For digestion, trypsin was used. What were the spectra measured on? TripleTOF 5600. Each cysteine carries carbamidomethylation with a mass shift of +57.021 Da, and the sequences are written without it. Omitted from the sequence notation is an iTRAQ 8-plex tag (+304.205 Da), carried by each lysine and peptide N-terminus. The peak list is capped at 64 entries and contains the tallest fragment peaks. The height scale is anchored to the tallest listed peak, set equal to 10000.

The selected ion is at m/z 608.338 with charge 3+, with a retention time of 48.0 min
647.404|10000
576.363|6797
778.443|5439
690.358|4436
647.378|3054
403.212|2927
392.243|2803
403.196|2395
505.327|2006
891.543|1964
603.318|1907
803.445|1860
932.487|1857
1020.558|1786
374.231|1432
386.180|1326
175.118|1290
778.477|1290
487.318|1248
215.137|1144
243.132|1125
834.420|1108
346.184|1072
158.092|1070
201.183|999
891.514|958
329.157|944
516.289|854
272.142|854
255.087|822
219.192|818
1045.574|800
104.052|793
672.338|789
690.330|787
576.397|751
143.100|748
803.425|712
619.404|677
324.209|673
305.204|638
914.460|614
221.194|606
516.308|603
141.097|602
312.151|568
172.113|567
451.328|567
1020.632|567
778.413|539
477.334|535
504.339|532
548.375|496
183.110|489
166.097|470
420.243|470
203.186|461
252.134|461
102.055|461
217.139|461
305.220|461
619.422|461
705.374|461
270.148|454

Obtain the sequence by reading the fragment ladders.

The precursor at m/z 608.338 with charge 3+ has a neutral mass of 1821.992 Da.

The y-ion series, read from the C-terminus, with a start of 19.018 (water plus a proton):
y1 175.118: +156.100 = R
y? 346.184: +171.066 = maybe G + N; order not shown
y? 403.212: +57.028 = G
y? 516.289: +113.077 = L/I
y? 603.318: +87.029 = S
y? 690.358: +87.040 = S
y? 803.445: +113.087 = L/I
y? 932.487: +129.042 = E
y? 1045.574: +113.087 = L/I
Delta (MH+ - last y): 777.43 = residues not identified by this step

Starting from a proton (1.007), the b series reads from the N-terminus:
b1 392.243: +391.236 = S with the terminal +304.21
b2 505.327: +113.084 = L/I
b3 576.363: +71.036 = A
b4 647.404: +71.041 = A
b5 778.443: +131.039 = M
b6 891.514: +113.071 = L/I
b7 1020.558: +129.044 = E

Sequence with mass gaps: SLAAMLELSSLG[171.066]R. L is written for L/I.

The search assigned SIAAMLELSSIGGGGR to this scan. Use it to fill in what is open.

Gap 171.066 -> GGG (171.064)
Total: 1821.993 Da calculated, 1821.992 Da from the precursor.

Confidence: very strong, 99%
Explained peaks:
  175.118 y1
  346.184 y4
  403.212 y5
  516.289 y6
  603.318 y7
  690.358 y8
  803.445 y9
  932.487 y10
  1045.574 y11
  392.243 b1
  505.327 b2
  576.363 b3
  647.404 b4
  778.443 b5
  891.514 b6
  1020.558 b7
  158.092 y1-NH3
  329.157 y4-NH3
  386.180 y5-NH3
  672.338 y8-H2O
  914.460 y10-H2O
  487.318 b2-H2O
  477.334 a2
  548.375 a3
  619.404 a4
  243.132 internal LE
  102.055 Imm-E
  104.052 Imm-M